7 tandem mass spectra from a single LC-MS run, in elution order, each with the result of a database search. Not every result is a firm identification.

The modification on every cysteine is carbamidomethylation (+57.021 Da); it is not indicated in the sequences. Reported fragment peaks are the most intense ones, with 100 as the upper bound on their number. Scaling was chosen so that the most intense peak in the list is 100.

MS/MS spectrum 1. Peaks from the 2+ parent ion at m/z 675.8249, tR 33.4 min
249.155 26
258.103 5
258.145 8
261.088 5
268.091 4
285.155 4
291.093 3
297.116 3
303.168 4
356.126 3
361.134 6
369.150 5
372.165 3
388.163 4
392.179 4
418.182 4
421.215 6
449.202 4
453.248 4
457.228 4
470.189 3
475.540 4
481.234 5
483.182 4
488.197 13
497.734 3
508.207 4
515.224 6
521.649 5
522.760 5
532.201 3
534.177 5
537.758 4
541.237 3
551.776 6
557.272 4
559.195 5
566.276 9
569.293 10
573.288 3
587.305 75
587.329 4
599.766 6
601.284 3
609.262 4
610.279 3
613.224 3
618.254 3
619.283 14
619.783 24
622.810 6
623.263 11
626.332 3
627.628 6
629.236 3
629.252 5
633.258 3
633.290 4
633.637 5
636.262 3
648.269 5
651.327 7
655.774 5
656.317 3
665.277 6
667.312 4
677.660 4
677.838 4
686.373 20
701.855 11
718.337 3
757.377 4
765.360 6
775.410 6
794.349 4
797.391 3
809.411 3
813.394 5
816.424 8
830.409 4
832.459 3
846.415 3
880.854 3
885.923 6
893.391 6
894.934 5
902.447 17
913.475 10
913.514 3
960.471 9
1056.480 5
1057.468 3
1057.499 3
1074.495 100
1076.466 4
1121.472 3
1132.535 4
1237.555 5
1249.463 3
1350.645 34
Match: none found

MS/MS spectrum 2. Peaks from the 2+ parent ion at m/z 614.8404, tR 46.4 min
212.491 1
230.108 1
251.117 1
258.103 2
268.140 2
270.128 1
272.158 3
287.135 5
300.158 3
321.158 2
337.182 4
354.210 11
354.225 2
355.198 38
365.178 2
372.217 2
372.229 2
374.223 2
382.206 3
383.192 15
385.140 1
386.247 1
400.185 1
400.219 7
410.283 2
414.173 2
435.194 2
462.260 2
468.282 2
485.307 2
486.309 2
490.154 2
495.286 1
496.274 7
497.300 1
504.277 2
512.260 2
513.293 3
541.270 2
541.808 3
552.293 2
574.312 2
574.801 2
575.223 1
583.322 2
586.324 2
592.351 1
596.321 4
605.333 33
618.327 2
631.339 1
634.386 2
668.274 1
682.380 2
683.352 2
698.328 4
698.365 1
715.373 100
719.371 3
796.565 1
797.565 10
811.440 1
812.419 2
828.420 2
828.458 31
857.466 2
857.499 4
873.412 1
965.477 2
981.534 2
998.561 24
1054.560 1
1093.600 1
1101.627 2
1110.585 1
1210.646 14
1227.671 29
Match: no peptide assigned
Seems to contain ions of: QTGILPNSELR (2+, m/z 614.34): 287.135 b3+ | 400.219 b4+ | 504.277 y4+ | 715.373 y6+ | 828.458 y7+ | 998.561 y9+

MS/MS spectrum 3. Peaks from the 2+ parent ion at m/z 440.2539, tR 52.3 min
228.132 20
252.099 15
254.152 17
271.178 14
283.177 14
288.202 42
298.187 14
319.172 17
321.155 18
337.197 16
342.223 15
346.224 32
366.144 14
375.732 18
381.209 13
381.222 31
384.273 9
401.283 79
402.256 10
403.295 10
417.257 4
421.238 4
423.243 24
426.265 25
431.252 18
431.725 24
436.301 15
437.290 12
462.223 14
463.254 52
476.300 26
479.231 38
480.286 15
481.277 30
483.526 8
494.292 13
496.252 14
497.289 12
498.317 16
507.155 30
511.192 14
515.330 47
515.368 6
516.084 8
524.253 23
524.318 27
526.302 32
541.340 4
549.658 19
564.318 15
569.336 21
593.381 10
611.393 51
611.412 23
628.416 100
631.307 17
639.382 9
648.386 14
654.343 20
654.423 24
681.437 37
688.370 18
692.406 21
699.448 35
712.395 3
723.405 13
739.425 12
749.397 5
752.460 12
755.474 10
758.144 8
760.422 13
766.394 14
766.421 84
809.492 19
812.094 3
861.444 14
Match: not identified

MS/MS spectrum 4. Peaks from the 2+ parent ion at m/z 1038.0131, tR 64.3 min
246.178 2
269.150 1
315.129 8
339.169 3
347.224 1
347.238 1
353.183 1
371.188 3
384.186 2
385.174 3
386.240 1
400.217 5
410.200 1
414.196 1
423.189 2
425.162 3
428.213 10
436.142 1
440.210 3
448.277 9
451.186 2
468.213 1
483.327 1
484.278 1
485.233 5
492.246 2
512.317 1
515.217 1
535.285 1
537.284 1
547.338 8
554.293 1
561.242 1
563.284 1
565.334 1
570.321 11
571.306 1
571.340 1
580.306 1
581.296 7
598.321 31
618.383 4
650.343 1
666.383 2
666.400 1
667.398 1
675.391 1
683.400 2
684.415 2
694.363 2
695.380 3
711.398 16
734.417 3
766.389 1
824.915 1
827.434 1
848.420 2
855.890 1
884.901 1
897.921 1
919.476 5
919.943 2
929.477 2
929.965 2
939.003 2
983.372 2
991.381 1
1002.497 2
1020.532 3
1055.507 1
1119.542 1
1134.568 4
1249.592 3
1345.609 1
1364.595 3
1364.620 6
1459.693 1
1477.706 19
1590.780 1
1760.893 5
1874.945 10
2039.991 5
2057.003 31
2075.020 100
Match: unassigned

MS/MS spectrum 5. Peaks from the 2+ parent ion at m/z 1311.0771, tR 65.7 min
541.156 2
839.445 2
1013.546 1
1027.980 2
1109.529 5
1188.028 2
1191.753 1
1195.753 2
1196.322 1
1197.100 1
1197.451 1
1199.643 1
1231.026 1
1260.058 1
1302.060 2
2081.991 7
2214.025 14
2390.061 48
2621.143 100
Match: unknown

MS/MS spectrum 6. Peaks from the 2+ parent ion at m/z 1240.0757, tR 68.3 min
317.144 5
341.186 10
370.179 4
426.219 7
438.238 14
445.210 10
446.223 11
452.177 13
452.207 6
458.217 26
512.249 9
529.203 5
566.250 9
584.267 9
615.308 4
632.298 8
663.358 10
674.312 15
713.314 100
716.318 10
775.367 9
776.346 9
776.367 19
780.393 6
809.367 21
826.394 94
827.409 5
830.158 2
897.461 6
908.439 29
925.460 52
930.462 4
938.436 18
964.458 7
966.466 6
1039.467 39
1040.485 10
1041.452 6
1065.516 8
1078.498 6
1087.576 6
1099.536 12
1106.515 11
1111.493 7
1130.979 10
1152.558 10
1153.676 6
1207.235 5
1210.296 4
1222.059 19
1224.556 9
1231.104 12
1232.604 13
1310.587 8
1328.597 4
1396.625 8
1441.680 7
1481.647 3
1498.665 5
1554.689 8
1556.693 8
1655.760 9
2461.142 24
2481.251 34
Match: not identified

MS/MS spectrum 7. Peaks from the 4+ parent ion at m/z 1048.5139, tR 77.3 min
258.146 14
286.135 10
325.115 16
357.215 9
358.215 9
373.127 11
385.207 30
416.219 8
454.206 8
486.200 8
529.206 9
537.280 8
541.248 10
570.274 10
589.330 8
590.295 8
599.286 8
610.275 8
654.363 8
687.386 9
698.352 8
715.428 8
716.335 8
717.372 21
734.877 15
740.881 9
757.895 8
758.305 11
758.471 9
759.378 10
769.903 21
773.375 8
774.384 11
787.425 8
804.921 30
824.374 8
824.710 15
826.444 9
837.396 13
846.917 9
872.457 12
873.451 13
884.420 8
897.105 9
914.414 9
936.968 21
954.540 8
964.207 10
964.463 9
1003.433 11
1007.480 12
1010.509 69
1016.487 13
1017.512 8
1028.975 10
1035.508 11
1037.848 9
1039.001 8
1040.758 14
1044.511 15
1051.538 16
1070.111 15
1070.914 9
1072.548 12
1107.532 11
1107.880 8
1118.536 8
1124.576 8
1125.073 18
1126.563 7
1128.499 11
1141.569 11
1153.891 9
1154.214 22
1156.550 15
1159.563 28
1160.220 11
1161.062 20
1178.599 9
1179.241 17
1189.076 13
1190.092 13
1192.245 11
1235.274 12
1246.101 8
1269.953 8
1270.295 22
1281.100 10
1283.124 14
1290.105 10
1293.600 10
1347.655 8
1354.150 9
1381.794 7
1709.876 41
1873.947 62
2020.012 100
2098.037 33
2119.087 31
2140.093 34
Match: none found

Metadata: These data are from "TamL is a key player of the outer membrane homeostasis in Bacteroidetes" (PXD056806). Sample organism: Flavobacterium johnsoniae. Sample conditions: medium: CYE medium. Digestion was done with trypsin. Instrument of acquisition: timsTOF Pro.